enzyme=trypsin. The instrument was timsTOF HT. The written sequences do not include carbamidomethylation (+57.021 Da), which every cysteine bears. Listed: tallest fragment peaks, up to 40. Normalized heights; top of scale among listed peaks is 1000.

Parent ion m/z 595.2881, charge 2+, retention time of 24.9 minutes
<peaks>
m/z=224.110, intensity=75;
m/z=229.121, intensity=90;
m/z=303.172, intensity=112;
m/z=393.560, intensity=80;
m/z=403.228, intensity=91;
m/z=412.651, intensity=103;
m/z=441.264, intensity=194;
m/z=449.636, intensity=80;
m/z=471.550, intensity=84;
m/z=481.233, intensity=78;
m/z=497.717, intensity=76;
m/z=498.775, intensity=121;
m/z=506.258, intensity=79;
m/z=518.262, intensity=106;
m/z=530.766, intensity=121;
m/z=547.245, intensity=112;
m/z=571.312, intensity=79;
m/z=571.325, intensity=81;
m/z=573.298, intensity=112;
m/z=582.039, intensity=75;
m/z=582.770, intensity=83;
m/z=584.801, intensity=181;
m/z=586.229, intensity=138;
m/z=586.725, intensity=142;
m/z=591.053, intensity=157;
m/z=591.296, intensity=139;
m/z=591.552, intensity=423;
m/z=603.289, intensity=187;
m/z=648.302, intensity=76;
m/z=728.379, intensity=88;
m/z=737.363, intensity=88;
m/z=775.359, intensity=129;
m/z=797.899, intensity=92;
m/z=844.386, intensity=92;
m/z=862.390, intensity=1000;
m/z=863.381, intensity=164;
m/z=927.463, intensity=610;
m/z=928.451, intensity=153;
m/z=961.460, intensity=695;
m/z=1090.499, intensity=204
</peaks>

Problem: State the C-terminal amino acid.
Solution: Residue: arginine (R).

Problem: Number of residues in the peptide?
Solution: The peptide is 10 residues long.

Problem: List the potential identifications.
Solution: VEVSQEDIDR (near certain)

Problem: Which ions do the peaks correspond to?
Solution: 229.121 is b2 | 403.228 is y3 | 481.233 is y8(2+) | 518.262 is y4 | 775.359 is y6 | 844.386 is y7-H2O | 862.390 is y7 | 961.460 is y8 | 1090.499 is y9

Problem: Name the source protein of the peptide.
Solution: Iron-sulfur cluster carrier protein (NEF87_003277, A0ABY6HVV8), residues 6 to 15.

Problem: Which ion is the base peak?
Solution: You are looking at y7 at m/z 862.390, which corresponds to the last 7 residues (SQEDIDR), charge 1+.